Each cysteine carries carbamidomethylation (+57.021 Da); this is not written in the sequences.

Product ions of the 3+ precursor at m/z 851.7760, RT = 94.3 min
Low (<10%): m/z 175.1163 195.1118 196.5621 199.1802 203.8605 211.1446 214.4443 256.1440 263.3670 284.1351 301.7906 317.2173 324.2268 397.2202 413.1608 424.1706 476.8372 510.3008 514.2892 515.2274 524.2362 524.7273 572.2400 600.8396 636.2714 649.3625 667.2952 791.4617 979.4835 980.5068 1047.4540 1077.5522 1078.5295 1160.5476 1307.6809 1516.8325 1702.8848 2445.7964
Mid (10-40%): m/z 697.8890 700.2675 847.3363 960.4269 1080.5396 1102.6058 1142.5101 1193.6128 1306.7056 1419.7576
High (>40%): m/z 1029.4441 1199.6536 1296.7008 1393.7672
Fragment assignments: 317.2173 y3, 791.4617 y7, 1102.6058 y10, 1199.6536 y11, 1296.7008 y12, 1393.7672 y13, 413.1608 b3, 700.2675 b6, 847.3363 b7, 424.1706 b7^2+, 960.4269 b8, 1047.4540 b9, 524.2362 b9^2+, 1160.5476 b10, 514.2892 y5-17, 636.2714 b6-64, 1029.4441 b9-18, 515.2274 b9-18^2+, 1142.5101 b10-18, 195.1118 int PP, 211.1446 int IP
Proposed peptide: M(+15.99)QHSAEFISIPPPPVDLFVDAVK
P(correct): 0.99
Mods: oxidation on M1; Molecular formula: C118H181N27O34S; Monoisotopic mass: 2552.2985 Da; Mass error: +3.0 ppm; Protein's organism: Sordaria macrospora; Measured neutral mass: 2552.306 Da; Order not shown by the fragments: M1-H3, S4-E6, P14-D16, L17-D20, A21-K23

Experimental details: The sample was sourced from Sordaria macrospora. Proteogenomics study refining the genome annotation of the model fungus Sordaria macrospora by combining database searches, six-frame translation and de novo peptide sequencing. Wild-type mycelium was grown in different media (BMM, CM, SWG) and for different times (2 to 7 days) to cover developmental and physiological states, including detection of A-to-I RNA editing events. Sample conditions: strain: R19027 (wild type); genotype: wild type; genome: PRJNA391581; material: mycelium; time: 7 days; medium: BMM liquid medium; method: trypsin digestion, pH 8. Enzymatic digestion was performed using trypsin.